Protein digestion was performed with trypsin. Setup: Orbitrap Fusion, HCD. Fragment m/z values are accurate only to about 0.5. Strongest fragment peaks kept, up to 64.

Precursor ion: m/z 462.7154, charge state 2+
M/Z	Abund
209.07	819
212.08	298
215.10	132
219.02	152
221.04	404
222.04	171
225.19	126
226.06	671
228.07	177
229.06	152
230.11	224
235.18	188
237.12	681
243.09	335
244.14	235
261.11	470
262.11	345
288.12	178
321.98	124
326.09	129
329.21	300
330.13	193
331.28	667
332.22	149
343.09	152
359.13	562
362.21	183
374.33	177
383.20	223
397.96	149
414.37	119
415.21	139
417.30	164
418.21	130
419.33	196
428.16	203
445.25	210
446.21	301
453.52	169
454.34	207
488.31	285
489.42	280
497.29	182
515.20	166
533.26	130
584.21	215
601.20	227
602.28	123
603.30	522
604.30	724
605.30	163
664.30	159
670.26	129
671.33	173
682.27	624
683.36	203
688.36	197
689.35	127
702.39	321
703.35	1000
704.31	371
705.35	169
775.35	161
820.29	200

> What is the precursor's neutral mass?
In daltons, 923.416, from (m/z − 1.00728) × 2.

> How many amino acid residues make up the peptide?
It has 9 residues.

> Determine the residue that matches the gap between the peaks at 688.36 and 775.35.
Peak-to-peak difference 86.99; matches serine (S), residue mass 87.03.

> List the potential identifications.
NKPGGFSSM (confidence 0.98)

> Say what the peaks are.
a2 215.10 | b2-H2O 225.19 | b2-NH3 226.06 | y2 237.12 | b2 243.09 | b6-NH3 584.21 | b6 601.20 | b7-H2O 670.26 | b7-NH3 671.33 | y7 682.27 | y7 13C 683.36 | b7 688.36 | b8 775.35

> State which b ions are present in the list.
b2, b6, b7 and b8.

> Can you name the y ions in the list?
y2 and y7.